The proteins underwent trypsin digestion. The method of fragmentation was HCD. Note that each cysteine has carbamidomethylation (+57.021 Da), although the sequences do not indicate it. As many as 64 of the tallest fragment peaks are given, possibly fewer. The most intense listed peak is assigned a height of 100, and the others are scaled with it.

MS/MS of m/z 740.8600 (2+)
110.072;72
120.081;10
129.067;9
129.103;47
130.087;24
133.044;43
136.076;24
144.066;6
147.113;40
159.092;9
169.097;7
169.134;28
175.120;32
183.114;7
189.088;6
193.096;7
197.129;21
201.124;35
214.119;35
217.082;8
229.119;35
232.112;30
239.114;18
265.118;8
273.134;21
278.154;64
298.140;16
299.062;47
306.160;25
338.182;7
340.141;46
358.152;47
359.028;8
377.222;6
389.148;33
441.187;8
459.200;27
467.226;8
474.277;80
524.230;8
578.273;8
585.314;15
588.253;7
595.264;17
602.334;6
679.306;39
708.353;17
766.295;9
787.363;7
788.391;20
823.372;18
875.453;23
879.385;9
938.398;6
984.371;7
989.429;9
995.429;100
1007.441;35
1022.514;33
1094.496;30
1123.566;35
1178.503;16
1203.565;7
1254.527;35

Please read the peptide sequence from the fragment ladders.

The 2+ precursor ion, m/z 740.8600, has neutral mass 1479.705 Da.

We read the y series from the C-terminus, starting from water plus a proton (19.018):
y1 147.113: +128.095 = K
y2 278.154: +131.041 = M
y3 377.222: +99.068 = V
y4 474.277: +97.055 = P
y5 602.334: +128.057 = Q
y7 875.453: +273.119 = a gap that fits C(+57.02) + L/I, or S + W (order open)
y8 1022.514: +147.061 = F
y9 1123.566: +101.052 = T
The last y ion falls 357.15 short of MH+, which corresponds to a stretch that the mass alone does not identify

The b series is read from the N-terminus and starts from a proton (1.007):
b ion 358.152: +357.145 = a stretch that the mass alone does not identify
b ion 459.200: +101.048 = T
b ion 766.295: +307.095 = a gap that fits C(+57.02) + F (order open)
b ion 879.385: +113.090 = L/I
b ion 1007.441: +128.056 = Q
b ion 1203.565: +196.124 = a gap that fits P + V (order open)
Remainder from the last b ion to MH+ minus water: 259.14 = a gap that fits K + M (order open)

The complement of y 875.453 lies 160.03 from b 766.295: C(+57.02)

These steps get as far as [357.145]TFCLQPVMK, leaving the gaps open. I and L are not distinguished.

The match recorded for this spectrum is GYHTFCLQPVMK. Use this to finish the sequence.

GYH weighs 357.144, for the gap of 357.145.
The peptide's calculated mass is 1479.700 Da.

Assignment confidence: secure, 99%
Marked peaks: y1 at 147.113; y2 at 278.154; y3 at 377.222; y4 at 474.277; y5 at 602.334; y7 at 875.453; y8 at 1022.514; y9 at 1123.566; b3 at 358.152; b4 at 459.200; b6 at 766.295; b7 at 879.385; b8 at 1007.441; b10 at 1203.565; y1-H2O at 129.103; y1-NH3 at 130.087; b3-H2O at 340.141; b4-H2O at 441.187; b5-H2O at 588.253; b8-H2O at 989.429; a2 at 193.096; PV-CO internal at 169.134; PV internal at 197.129; HT internal at 239.114; immonium H at 110.072; immonium F at 120.081; immonium C(cam) at 133.044; immonium Y at 136.076